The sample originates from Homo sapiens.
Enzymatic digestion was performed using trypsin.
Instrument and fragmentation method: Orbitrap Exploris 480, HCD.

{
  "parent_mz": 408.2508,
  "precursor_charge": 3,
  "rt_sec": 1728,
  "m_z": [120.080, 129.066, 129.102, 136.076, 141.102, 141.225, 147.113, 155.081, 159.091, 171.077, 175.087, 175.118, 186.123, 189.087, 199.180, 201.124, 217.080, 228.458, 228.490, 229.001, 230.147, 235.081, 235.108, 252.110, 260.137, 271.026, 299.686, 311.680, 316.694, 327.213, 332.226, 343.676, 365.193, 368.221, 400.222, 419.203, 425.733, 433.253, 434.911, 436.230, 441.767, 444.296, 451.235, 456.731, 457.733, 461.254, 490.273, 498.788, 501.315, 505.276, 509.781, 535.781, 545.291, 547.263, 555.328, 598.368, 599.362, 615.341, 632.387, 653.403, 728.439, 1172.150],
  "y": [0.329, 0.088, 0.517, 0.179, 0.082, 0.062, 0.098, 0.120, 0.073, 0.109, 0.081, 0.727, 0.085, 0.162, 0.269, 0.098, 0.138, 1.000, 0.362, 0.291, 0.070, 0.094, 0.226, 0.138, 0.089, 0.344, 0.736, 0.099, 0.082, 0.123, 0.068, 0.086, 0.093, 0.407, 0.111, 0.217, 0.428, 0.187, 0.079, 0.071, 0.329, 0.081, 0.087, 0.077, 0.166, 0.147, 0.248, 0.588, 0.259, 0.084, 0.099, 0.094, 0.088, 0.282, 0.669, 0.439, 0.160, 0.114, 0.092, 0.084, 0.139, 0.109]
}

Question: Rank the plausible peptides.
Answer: ILNHLSTLRR
Confidence: 99%

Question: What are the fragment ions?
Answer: y1 175.12; a2 199.18; y5(2+) 316.69; LNH internal 365.19; y7-NH3(2+) 433.25; y7(2+) 441.77; y3 444.30; b4-NH3 461.25; y8-NH3(2+) 490.27; y8(2+) 498.79; y9(2+) 555.33; y5 632.39; y6-NH3 728.44

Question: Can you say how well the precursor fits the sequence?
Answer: The computed m/z is 408.2508; the error is therefore 0.0 ppm.

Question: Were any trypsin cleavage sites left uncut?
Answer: 1 altogether: after R9.

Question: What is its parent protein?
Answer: Tripartite motif-containing protein 26 (TRIM26, Q12899), residues 149 to 158.